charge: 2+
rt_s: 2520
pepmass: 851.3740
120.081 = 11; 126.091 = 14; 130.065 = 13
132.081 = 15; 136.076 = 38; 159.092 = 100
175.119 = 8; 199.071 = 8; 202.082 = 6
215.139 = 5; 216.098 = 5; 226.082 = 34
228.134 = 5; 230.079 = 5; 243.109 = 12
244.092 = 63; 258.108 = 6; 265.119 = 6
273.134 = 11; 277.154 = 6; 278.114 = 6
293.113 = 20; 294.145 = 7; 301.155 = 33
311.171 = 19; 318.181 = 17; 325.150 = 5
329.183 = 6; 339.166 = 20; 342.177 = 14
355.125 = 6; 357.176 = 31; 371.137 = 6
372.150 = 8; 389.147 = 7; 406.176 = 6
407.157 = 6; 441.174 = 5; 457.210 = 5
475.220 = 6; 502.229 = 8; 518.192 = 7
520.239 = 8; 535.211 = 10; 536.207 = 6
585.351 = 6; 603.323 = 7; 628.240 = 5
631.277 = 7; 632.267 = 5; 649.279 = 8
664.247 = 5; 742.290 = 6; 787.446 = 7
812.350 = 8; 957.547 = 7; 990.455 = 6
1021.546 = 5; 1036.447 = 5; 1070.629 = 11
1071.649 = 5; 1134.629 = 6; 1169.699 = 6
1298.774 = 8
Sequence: ENIYEYNQESNWL
Match probability: 99%
Modified residues: none; Calculated mass: 1700.7318 Da; Error: +0.9 ppm; Bonds covered: 6 of 12; Organism: Drosophila melanogaster; Neutral mass: 1700.733 Da; Termini: one end was not made by the enzyme; Order not fixed by the main ion series: E1-N2, N7-N11, W12-L13
Interpreted peaks: Y immonium at 136.076; W immonium at 159.092; int(SN) at 202.082; a2 at 216.098; b2-H2O at 226.082; int(NI) at 228.134; int(NQ) at 243.109; b2 at 244.092; int(QE) at 258.108; int(YE-CO) at 265.119; int(IY) at 277.154; int(YN) at 278.114; int(YE) at 293.113; y2 at 318.181; a3 at 329.183; b3-H2O at 339.166; b3 at 357.176; int(NQE) at 372.150; int(EYN-H2O) at 389.147; int(EYN) at 407.157; b4-H2O at 502.229; b4 at 520.239; int(EYNQ) at 535.211; b5-H2O at 631.277; b5 at 649.279; b6 at 812.350

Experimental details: In terms of species, the sample is from Drosophila melanogaster. Larval hemolymph was collected; biotinylated proteins were captured on NeutrAvidin beads, trypsin-digested and desalted on SDB tips. Peptides ran on EASY-nLC 1200 with a C18 nano column and Q Exactive in data-dependent mode, with label-free quantification. The sample: material: larval hemolymph; genotype: fat body Mgat2-V5-TurboID (Golgi-targeted); treatment: wing disc ablation. The sample was digested using trypsin. The mass spectrometer used was Q Exactive, with HCD as the fragmentation method.